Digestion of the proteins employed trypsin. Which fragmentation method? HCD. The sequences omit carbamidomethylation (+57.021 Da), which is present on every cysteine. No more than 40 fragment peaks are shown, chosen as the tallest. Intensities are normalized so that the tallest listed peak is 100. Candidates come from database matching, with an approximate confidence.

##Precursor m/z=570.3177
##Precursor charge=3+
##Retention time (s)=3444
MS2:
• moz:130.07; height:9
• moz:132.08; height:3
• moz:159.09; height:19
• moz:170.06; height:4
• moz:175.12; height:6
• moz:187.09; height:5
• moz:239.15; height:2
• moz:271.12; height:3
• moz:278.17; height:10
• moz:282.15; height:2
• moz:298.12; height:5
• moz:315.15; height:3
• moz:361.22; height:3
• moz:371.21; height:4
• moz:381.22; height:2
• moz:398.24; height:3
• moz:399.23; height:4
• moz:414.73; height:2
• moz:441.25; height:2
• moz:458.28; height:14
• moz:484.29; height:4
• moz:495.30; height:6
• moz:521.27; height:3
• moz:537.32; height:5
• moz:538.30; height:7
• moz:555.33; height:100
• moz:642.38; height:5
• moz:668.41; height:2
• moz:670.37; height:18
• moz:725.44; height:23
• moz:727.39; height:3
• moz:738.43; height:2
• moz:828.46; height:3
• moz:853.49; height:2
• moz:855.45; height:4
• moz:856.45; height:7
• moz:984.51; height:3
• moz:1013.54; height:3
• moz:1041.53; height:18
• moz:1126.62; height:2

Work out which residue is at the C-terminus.
Arginine (R)

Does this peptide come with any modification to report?
Nope.

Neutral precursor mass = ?
The value is 1707.931 Da, the product of (m/z − 1.00728) and 3.

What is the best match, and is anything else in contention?
VRDLWWQGIPPSVR
P(correct): 99%

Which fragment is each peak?
555.33 = y5+, 725.44 = y7+, 159.09 = immonium W, 1041.53 = b8+, 670.37 = b5+, 458.28 = y4+, 278.17 = y5++, 856.45 = b6+, 538.30 = y5-NH3+, 175.12 = y1+, 642.38 = a5+, 537.32 = y5-H2O+, 371.21 = b3+, 484.29 = b4+, 828.46 = a6+, 727.39 = y12++, 984.51 = b7+, 1013.54 = a8+, 521.27 = b8++, 361.22 = y3+, 315.15 = internal WQ, 668.41 = y6+, 239.15 = b2-NH3+, 381.22 = internal PPSV, 441.25 = y4-NH3+, 282.15 = internal PPS, 853.49 = y8+

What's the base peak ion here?
The identity of the m/z 555.33 peak is y5+: the last 5 residues (PPSVR), charge 1+.